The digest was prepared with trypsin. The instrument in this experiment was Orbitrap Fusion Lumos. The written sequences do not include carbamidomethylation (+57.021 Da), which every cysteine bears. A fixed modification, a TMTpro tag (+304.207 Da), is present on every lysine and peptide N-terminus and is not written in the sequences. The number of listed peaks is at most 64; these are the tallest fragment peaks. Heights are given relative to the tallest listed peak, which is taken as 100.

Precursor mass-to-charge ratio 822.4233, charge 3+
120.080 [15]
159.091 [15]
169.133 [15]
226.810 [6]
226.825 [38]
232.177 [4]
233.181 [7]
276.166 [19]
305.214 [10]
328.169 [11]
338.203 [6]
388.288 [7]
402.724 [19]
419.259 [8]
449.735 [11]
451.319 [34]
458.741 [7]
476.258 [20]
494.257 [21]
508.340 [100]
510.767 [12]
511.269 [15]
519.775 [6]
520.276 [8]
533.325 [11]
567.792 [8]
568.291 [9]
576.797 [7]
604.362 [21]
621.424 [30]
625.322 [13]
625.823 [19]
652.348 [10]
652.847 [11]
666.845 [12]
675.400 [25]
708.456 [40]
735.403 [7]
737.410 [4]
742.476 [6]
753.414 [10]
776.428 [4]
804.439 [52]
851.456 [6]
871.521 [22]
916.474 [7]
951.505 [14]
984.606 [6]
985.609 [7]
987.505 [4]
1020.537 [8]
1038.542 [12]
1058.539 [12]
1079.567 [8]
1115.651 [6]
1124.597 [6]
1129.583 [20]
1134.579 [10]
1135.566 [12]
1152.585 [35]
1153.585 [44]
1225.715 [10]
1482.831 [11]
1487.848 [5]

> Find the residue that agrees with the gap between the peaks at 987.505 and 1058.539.
Observed 71.034, residue mass 71.037, matched to alanine (A).

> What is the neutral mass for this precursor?
2464.248 Da, calculated as (m/z − 1.00728) × 3.

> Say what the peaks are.
y1 = 451.319, y2 = 508.340, y4 = 737.410, y5 = 851.456, y7 = 1079.567, b4 = 753.414, b5 = 916.474, b6 = 987.505, b7 = 1058.539, b8 = 1129.583, b4-H2O = 735.403, imm F = 120.080, imm W = 159.091, cleaved tag = 305.214

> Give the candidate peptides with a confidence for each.
VFDSYAAAWADLNNDGK 0.99
Probable second peptide in the scan: EVAAEFSNPVMLYSIGK, charge 3, m/z 821.79; its peaks: b2 = 533.325, b3 = 604.362, y3 = 621.424, b4 = 675.400, y4 = 708.456, b5 = 804.439, y5 = 871.521, b6 = 951.505, y6 = 984.606, b7 = 1038.542, y7 = 1115.651, b8 = 1152.585